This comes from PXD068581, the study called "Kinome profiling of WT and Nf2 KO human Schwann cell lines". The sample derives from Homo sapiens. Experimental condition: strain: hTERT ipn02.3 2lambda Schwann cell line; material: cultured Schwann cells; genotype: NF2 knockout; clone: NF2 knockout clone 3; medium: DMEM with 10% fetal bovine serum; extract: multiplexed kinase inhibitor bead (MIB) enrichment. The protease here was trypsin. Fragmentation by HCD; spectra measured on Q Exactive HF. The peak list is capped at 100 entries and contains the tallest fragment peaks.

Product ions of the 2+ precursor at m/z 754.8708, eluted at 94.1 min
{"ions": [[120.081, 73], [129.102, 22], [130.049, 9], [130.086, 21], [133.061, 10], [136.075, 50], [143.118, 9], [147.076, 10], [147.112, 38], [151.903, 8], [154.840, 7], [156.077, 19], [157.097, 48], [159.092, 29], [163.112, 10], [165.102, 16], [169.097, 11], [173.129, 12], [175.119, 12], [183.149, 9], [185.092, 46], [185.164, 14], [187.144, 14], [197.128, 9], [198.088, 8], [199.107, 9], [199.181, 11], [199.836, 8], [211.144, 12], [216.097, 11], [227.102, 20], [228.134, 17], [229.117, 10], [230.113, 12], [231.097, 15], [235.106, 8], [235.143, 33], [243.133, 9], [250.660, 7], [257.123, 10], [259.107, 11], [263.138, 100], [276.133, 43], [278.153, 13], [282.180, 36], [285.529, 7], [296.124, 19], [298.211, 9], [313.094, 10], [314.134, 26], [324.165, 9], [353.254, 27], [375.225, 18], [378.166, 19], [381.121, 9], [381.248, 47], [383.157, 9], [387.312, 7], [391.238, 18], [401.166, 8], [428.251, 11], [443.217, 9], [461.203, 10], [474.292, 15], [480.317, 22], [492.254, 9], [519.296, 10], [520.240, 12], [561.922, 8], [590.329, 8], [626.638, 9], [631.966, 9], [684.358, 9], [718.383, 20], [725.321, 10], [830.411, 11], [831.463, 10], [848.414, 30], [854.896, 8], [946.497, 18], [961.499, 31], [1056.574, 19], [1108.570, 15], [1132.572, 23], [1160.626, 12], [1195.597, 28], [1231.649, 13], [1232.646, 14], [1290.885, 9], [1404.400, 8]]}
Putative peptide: SPESFLEEAQIMK - 0.99
Mods: none; Elemental formula: C66H105N15O23S; Theoretical neutral mass: 1507.7228 Da; Explained intensity: 31%; Bond coverage: 10 of 12; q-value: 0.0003; Protein match: Tyrosine-protein kinase Fyn (FYN, P06241); Order taken from the database: S1-P2
Matched peaks: 120.081 = imm F; 129.102 = y1-H2O; 130.086 = y1-NH3; 147.112 = y1; 157.097 = a2; 185.092 = b2; 278.153 = y2; 296.124 = b3-H2O; 314.134 = b3; 383.157 = b4-H2O; 391.238 = y3; 401.166 = b4; 461.203 = int. PESF; 519.296 = y4; 590.329 = y5; 830.411 = y7-H2O; 848.414 = y7; 961.499 = y8; 1108.570 = y9; 1195.597 = y10